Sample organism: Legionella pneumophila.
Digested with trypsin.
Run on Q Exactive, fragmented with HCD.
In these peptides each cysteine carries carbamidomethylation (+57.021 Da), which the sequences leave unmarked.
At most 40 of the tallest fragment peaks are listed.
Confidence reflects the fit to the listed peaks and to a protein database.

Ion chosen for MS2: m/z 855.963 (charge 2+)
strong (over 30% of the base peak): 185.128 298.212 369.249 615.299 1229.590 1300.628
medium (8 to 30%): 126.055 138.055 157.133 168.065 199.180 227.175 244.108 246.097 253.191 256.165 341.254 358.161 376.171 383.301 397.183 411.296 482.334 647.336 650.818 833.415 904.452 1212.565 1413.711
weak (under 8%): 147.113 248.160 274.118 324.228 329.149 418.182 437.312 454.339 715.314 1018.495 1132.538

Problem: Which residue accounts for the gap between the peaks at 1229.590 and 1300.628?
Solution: Subtraction gives 71.038, which matches the residue mass of alanine (A) (71.037).

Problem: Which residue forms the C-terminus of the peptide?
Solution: Lysine, written K.

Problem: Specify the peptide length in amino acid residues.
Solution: Its length is 16 residues.

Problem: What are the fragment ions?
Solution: y1 at 147.113, a2 at 157.133, b2 at 185.128, int(LI-CO) at 199.180, int(LI) at 227.175, int(WG) at 244.108, y2 at 248.160, b3 at 298.212, a4 at 383.301, int(APNN) at 397.183, b4 at 411.296, a5 at 454.339, b5 at 482.334, y11++ at 615.299, y6 at 647.336, y12++ at 650.818, y7 at 833.415, y8 at 904.452, y9 at 1018.495, y10 at 1132.538, y11-NH3 at 1212.565, y11 at 1229.590, y12 at 1300.628, y13 at 1413.711

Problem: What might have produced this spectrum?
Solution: ALIIAPNNAWGNEVTK
Assignment confidence: 0.99
Competing matches: none

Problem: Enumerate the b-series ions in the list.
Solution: b2, b3, b4 and b5.

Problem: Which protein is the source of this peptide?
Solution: Penicillin-binding protein activator (O6C86_11135, A0AAP3MDR9), residues 385 to 400; it is shared, with other genes numbering 4.

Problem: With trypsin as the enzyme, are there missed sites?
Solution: Zero.

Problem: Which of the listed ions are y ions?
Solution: y1, y2, y6, y7, y8, y9, y10, y11, y12 and y13.